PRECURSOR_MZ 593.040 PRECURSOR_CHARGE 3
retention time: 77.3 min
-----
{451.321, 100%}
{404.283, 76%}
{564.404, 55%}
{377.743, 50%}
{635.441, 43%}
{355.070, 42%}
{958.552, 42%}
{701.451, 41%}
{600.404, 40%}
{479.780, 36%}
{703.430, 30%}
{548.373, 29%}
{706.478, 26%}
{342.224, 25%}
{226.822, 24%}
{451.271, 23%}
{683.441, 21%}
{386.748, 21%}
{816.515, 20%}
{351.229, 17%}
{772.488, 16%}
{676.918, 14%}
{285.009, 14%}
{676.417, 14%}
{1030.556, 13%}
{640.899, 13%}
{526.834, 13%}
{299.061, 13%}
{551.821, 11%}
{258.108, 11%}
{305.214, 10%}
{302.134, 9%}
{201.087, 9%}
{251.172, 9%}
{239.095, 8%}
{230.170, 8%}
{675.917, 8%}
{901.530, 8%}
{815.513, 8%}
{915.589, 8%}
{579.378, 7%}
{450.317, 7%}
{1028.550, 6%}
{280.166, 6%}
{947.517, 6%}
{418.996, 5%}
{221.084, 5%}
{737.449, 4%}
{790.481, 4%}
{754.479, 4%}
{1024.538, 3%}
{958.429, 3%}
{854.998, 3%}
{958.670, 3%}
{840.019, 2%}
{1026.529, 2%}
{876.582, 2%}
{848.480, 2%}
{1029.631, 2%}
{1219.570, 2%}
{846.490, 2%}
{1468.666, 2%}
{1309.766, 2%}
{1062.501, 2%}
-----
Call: [+304.2071]-VPVTAEGLAAIK[+304.2071]
Certainty: 99%
Mods: a TMTpro tag on the N-terminus and a TMTpro tag on K12
Elemental formula: C69[13C]14H143N15[15N]4O22
Calculated monoisotopic mass: 1776.1006 Da
Backbone bonds with an ion: 10 of 11
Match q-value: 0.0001
Measured neutral mass: 1776.098 Da
Residues the ladder does not order: P2-V3
Annotation:
ion	m/z
y1 +K[+304.2071]	451.321
y2 +I	564.404
y3 +A	635.441
y4 +A	706.478
y6 +GL	876.582
b1 +[+304.2071]-V	404.283
b3 +PV	600.404
b4 +T	701.451
b5 +A	772.488
b6 +E	901.530
b7 +G	958.552
b4-H2O	683.441
b5-H2O	754.479
internal AE	201.087
internal AEG	258.108
internal TAE	302.134
whole tag	305.214
Likely interfering peptide: [+304.2071]-VLGEIVQSAQK[+304.2071] [z=3] - y2 579.378, b4 703.430, y4 737.449, b5 816.515, b6 915.589

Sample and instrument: The peptides result from digestion with trypsin. The instrument was Orbitrap Fusion Lumos.